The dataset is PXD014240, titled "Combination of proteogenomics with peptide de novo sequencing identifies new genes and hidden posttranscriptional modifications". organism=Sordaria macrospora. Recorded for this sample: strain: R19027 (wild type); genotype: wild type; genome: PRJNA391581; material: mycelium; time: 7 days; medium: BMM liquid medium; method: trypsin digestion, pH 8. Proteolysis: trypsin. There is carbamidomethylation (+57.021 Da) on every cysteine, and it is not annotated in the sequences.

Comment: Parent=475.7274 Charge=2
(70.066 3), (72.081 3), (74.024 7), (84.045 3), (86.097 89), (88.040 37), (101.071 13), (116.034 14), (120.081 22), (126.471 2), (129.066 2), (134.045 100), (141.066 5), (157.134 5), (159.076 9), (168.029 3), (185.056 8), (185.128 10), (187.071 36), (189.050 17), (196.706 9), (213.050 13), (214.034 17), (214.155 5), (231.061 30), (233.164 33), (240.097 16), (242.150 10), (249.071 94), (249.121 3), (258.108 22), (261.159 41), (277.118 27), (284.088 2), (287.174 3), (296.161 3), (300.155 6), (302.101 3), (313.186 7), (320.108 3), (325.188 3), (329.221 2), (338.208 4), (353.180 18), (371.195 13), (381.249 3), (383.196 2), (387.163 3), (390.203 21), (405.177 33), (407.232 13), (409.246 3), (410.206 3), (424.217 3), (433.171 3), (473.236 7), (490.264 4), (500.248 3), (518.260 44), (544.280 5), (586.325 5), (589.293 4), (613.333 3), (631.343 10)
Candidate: IFEQLADD
Confidence: secure, 99%
Runners-up: none
PTMs: none | Theoretical neutral mass: 949.4393 Da | Cleavages seen: 6 of 7 | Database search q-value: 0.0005 | Taxon: Sordaria macrospora | Stretches of unproven order: I1-F2
Peaks accounted for: [(84.045, "Imm-E-H2O"), (86.097, "Imm-L/I"), (88.040, "Imm-D"), (101.071, "Imm-Q"), (116.034, "y1-H2O"), (120.081, "Imm-F"), (134.045, "y1"), (157.134, "internal LA-CO"), (159.076, "internal AD-CO"), (185.128, "internal LA"), (187.071, "internal AD"), (214.155, "internal QL-CO"), (231.061, "y2-H2O"), (233.164, "a2"), (240.097, "internal EQ-H2O"), (242.150, "internal QL"), (249.071, "y2"), (249.121, "internal FE-CO"), (258.108, "internal EQ"), (261.159, "b2"), (277.118, "internal FE"), (300.155, "internal LAD"), (302.101, "y3-H2O"), (313.186, "internal QLA"), (320.108, "y3"), (353.180, "internal EQL-H2O"), (371.195, "internal EQL"), (387.163, "internal FEQ-H2O"), (390.203, "b3"), (405.177, "internal FEQ"), (490.264, "a4"), (500.248, "b4-H2O"), (518.260, "b4"), (613.333, "b5-H2O"), (631.343, "b5")]